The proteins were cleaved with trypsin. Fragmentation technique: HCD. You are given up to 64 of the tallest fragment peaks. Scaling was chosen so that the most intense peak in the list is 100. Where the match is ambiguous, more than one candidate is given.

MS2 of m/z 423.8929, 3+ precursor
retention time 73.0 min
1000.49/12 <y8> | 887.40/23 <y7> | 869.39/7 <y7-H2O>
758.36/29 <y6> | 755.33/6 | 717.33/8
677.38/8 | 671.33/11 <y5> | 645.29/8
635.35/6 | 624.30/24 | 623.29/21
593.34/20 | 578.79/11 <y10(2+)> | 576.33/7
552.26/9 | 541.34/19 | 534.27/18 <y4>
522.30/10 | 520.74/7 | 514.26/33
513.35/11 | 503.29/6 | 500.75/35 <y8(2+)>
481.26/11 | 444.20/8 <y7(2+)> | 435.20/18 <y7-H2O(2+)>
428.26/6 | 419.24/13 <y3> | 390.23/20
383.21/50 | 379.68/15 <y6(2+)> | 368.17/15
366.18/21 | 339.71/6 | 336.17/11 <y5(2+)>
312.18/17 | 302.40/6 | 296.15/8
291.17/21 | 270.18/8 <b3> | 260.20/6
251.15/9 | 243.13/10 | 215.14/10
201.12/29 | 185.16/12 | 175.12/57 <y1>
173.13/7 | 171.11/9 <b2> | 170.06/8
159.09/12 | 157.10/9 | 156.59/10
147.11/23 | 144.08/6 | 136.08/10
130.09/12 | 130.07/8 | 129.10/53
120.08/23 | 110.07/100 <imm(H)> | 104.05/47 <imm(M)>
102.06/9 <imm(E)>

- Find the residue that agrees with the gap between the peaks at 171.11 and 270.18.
  The observed gap, 99.07, agrees with the residue mass of valine (V), 99.07.

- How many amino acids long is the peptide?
  Residues: 11.

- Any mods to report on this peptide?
  No modifications to list.

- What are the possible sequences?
  LGVLESHDMLR
P(correct): 0.99
Apparently also in the isolation window: DLHWAMMAHR [z=3] - 312.18 (y2), 366.18 (b3), 383.21 (y3), 514.26 (y4), 552.26 (b4), 623.29 (b5), 645.29 (y5)